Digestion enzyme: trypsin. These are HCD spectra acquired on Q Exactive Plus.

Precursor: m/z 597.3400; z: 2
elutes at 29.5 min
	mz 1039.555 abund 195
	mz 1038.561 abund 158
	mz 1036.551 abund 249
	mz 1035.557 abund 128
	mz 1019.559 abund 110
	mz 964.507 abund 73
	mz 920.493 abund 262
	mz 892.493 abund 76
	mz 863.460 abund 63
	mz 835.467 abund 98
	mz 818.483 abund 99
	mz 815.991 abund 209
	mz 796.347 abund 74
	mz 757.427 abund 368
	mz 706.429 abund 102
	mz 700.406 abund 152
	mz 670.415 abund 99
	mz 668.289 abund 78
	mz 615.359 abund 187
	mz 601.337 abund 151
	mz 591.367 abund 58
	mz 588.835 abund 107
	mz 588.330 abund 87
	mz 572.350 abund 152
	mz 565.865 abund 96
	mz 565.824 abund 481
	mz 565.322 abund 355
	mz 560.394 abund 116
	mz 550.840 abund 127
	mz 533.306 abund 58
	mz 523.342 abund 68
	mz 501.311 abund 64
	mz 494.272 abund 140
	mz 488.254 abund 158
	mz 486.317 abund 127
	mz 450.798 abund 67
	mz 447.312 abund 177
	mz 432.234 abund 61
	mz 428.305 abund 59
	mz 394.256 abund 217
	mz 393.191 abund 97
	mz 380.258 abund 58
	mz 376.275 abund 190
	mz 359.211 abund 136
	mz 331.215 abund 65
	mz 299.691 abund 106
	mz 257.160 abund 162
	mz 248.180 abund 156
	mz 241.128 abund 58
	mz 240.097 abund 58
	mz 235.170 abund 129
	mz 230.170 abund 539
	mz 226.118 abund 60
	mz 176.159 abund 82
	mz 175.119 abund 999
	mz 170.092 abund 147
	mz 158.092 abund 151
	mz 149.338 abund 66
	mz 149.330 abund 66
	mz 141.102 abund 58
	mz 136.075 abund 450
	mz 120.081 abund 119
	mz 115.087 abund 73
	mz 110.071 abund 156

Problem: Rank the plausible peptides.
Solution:
  (+229.16)-EELVGYVR (99%)

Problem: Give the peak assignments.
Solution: Y immonium (136.08), y1-NH3 (158.09), y1 (175.12), cleaved tag (230.17), y2-NH3 (257.16), a1 (331.22), b1 (359.21), b2 (488.25), y4 (494.27), parent-H2O++ (588.33), parent-H2O++ M+1 (588.84), b3 (601.34), b4 (700.41), y6 (706.43), b5 (757.43), y7 (835.47), a6 (892.49), b6 (920.49), b7 (1019.56)